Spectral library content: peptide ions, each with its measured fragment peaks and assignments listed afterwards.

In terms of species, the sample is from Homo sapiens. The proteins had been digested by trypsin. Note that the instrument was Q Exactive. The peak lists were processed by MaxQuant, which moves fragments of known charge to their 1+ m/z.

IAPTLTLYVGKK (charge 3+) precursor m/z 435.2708
98.097;62
98.984;437
100.112;386
101.071;177
102.055;75
104.053;90
110.072;244
113.070;67
120.081;880
129.102;768 y1-H2O
130.066;76
130.086;191 y1-NH3
136.076;783 Imm-Y
141.102;91
143.117;74
144.102;380
147.113;404 y1
156.076;80
157.133;999 a2
159.091;101
169.134;229
170.060;74
171.113;488
175.119;254
181.097;406
183.113;67
185.128;432 b2
186.124;307
187.144;265
197.129;179
199.107;537
199.180;72
201.123;586
207.112;195
210.950;107
215.138;102
217.134;60
235.107;191
235.144;68
262.149;60
270.145;93 internal-APT
288.155;332
294.181;88 internal-PTL-H2O
312.191;72 internal-PTL
322.139;71
330.180;89
332.229;444 y3
361.685;196
395.229;182
431.297;330 y4
448.261;69
462.245;57
508.310;82
526.244;228
560.339;334 y10++
561.320;80
594.360;282 y5
625.314;91
639.813;62
707.442;182 y6
743.439;223
808.491;357 y7
921.569;253 y8
1022.617;105 y9
Match confidence: 99%

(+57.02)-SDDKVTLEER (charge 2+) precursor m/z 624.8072
96.811;65
102.055;46 Imm-E
110.071;163
112.087;51 Imm-R-NH3
115.642;40
117.066;376 a1
129.066;42
129.102;593
133.042;140
136.075;350
157.061;57
157.097;40
159.948;58
167.056;269
171.076;59
175.119;459 y1
178.053;186
185.055;44
187.043;79
210.025;55
214.082;82
215.067;39
215.139;44 internal-TL
221.084;133
225.042;419
226.118;267
232.092;53 a2
239.095;735
242.078;143 b2-H2O
244.128;314 internal-DK
249.098;135
260.087;213 b2
295.102;245
299.061;283
304.161;440 y2
310.127;41
313.114;144
330.091;43
341.144;70
343.199;59 internal-DKV
359.157;44 internal-DDK
369.121;67
375.115;247 b3
398.165;45
433.205;66 y3
447.229;68
503.210;53 b4
546.288;177 y4
552.784;47 y9++
584.276;43
602.281;353 b5
606.775;41
639.776;39
647.335;999 y5
661.439;46
676.282;39
746.403;832 y6
792.306;54
874.495;334 y7
989.522;494 y8
990.541;66
991.446;64
1104.543;75 y9
1230.579;256
Match confidence: 90%